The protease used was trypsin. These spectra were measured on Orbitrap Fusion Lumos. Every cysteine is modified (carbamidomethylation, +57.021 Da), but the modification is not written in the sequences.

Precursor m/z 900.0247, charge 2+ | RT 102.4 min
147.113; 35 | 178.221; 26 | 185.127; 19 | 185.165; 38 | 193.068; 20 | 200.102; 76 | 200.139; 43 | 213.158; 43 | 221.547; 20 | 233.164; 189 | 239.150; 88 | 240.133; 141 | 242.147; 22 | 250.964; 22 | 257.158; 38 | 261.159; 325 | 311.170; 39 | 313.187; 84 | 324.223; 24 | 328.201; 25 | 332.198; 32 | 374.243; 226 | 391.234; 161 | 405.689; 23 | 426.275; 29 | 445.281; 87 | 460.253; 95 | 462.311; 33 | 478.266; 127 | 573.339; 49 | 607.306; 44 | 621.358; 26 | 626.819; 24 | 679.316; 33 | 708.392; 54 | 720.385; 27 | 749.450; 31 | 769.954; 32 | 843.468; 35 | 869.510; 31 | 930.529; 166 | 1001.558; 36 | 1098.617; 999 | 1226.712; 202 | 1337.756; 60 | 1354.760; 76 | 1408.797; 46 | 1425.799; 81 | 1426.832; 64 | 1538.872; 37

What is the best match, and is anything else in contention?
IFLAQKPAPLLESPFK
Assignment confidence: 0.99

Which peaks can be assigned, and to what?
1098.617 y10; 261.159 b2; 374.243 b3; 1226.712 y11; 233.164 a2; 930.529 y8; 391.234 y3; 478.266 y4; 460.253 y4-H2O; 445.281 b4; 313.187 internal LAQ; 1425.799 y13; 1354.760 y12; 200.102 internal AQ; 1337.756 y12-NH3; 573.339 b5; 1408.797 b13; 607.306 y5; 257.158 internal QK; 1538.872 y14; 1001.558 y9; 843.468 y15^2+; 147.113 y1; 769.954 y14^2+; 332.198 internal FLA; 869.510 b8; 720.385 y6; 621.358 internal PAPLLE; 185.127 internal LA

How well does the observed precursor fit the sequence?
Theoretical m/z 900.0269; mass error -2.5 ppm.

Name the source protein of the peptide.
AP-3 complex subunit beta-1 (AP3B1, O00203), residues 597 to 612.